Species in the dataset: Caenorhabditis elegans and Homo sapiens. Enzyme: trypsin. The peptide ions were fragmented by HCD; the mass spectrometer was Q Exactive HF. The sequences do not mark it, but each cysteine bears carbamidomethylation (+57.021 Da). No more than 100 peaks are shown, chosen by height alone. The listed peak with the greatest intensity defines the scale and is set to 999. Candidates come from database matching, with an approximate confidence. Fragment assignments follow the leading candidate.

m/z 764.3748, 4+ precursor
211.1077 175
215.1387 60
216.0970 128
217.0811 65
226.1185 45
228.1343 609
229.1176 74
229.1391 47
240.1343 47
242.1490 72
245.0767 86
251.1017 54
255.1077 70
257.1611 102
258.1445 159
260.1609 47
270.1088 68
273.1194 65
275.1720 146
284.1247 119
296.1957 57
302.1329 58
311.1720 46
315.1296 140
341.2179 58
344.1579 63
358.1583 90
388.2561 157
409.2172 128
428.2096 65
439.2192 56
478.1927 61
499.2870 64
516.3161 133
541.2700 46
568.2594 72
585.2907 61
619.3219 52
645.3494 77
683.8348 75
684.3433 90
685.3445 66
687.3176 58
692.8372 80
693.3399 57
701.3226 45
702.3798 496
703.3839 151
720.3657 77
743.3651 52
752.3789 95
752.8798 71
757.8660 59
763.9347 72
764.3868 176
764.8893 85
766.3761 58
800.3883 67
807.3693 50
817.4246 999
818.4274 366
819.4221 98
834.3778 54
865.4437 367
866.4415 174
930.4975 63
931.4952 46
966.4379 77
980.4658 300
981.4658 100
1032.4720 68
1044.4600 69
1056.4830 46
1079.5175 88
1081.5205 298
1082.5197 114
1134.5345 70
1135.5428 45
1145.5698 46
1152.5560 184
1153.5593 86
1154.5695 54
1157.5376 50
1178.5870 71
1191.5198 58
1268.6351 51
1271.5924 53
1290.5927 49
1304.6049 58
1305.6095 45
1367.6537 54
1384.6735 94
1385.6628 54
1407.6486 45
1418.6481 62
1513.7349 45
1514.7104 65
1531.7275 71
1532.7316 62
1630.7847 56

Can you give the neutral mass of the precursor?
Neutral mass: 3053.470 Da; formula: (m/z − 1.00728) × 4.

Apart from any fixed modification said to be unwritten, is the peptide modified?
No, there is none to report.

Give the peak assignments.
275.1720 [y2], 388.2561 [y3], 516.3161 [y4], 645.3494 [y5], 702.3798 [y6], 865.4437 [y7], 980.4658 [y8], 1081.5205 [y9], 541.2700 [y9(2+)], 1152.5560 [y10], 1367.6537 [y12], 228.1343 [b2], 341.2179 [b3], 585.2907 [b5], 1384.6735 [b12], 692.8372 [b12(2+)], 1531.7275 [b13], 766.3761 [b13(2+)], 257.1611 [y2-18], 258.1445 [y2-17], 499.2870 [y4-17], 1134.5345 [y10-18], 1407.6486 [y13-17], 211.1077 [b2-17], 439.2192 [b4-17], 568.2594 [b5-17], 683.8348 [b12-18(2+)], 1513.7349 [b13-18], 1514.7104 [b13-17], 757.8660 [b13-17(2+)], 216.0970 [internal SQ], 217.0811 [internal DT], 229.1176 [internal LD], 242.1490 [internal QL], 245.0767 [internal DE], 255.1077 [internal GSQ-18], 273.1194 [internal GSQ], 315.1296 [internal GEQ], 344.1579 [internal GSQA], 358.1583 [internal LDE], 478.1927 [internal YGEQ], 229.1391 [b2+i], 693.3399 [b12(2+)+i], 703.3839 [y6+i], 866.4415 [y7+i], 981.4658 [y8+i], 1082.5197 [y9+i], 1135.5428 [y10-18+i], 1153.5593 [y10+i], 1154.5695 [y10+2i], 1532.7316 [b13+i]

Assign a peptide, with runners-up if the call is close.
LNLDEIVAHYDTFVGSQATDYGEQLQK
Confidence: very strong, 99%
Alternative assignments: none